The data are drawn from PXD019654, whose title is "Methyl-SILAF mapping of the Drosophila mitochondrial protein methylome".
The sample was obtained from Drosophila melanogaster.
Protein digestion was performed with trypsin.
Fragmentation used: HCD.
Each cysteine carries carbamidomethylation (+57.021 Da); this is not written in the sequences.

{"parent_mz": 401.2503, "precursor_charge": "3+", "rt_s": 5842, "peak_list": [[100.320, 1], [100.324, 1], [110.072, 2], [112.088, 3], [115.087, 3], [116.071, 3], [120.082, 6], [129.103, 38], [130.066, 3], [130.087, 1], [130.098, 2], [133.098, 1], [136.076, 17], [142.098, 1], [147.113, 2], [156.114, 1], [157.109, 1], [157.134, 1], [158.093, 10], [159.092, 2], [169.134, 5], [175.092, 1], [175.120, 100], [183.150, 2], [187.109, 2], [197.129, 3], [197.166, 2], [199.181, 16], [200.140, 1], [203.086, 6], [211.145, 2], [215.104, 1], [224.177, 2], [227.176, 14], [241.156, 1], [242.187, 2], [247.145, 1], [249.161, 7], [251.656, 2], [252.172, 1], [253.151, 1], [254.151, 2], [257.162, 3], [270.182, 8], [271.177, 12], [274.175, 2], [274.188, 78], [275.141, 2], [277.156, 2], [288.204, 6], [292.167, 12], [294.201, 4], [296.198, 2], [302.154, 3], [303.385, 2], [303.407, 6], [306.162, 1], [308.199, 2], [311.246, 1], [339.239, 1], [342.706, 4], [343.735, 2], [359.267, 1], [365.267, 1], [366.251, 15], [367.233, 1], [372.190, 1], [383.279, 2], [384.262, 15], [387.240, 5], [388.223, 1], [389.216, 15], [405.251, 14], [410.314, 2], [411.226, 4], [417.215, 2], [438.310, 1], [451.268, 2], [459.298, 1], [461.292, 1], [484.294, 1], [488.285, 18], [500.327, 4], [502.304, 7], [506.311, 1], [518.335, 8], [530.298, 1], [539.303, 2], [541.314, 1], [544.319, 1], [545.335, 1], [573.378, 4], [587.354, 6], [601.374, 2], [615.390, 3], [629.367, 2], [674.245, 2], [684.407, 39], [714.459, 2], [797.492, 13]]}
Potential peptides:
- IYKLPVVDVR, 0.99
Theoretical neutral mass: 1200.7230 Da; Precursor error: +5.0 ppm; Cleavages seen: 8 of 9; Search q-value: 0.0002; Source protein: Large ribosomal subunit protein uL23m (mRpL23, Q9W021); Location: 59-68; Precursor neutral mass: 1200.729 Da; Order not fixed by the main ion series: I1-Y2
Peak identities:
immonium R-NH3: 112.088
immonium Y: 136.076
y1-H2O: 157.109
y1-NH3: 158.093
PV-CO internal: 169.134
y1: 175.120
LP-CO internal: 183.150
VD-CO internal: 187.109
PV internal: 197.129
LP internal: 211.145
VD internal: 215.104
KL internal: 242.187
a2: 249.161
y2-NH3: 257.162
y2: 274.188
b2: 277.156
YK internal: 292.167
PVV internal: 296.198
b5^2: 308.199
KLP internal: 339.239
y6^2: 342.706
y3-NH3: 372.190
b3-H2O: 387.240
b3-NH3: 388.223
y3: 389.216
b3: 405.251
PVVD internal: 411.226
KLPV internal: 438.310
y4: 488.285
b4-H2O: 500.327
YKLP internal: 502.304
b4: 518.335
y5: 587.354
precursor^2: 601.374
b5: 615.390
y6: 684.407
b6: 714.459
y7: 797.492